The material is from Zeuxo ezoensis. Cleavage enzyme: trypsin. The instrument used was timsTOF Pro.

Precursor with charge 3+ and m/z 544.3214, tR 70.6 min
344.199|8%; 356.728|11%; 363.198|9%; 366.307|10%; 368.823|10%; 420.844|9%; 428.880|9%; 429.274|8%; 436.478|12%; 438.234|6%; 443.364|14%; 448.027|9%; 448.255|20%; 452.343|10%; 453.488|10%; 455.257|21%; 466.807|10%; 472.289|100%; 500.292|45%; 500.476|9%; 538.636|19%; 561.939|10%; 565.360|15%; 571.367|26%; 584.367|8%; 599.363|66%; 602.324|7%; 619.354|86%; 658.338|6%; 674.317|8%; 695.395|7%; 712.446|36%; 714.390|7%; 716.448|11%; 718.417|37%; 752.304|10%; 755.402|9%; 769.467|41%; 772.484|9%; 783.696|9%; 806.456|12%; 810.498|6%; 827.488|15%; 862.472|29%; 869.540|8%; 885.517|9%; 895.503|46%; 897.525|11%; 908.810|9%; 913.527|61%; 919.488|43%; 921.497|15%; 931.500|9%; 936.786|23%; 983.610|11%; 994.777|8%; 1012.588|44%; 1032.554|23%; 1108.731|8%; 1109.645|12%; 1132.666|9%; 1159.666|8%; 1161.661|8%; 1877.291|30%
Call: VRPFVIGGSVFPISR [99%]
Modifications: none
Formula: C77H123N21O18
Calculated monoisotopic mass: 1629.9355 Da
Explained intensity: 61%
Protein: Fibroin 2B (A0A8K1SRF9)
Location: 294-308
Precursor neutral mass: 1629.942 Da
Stretches of unproven order: V1-F4, G8-S9, P12-R15
Annotated peaks: {"472.289": "y(4)", "619.354": "y(5)", "599.363": "b(5)", "913.527": "b(9)", "895.503": "b(9)-H2O", "500.292": "b(4)", "1012.588": "b(10)", "919.488": "y(9)", "769.467": "b(7)", "718.417": "y(6)", "712.446": "b(6)", "862.472": "y(8)", "571.367": "a(5)", "455.257": "y(4)-NH3", "448.255": "b(9)-H2O(2+)", "538.636": "prec-NH3(3+)", "356.728": "b(6)(2+)", "1159.666": "b(11)", "602.324": "y(5)-NH3"}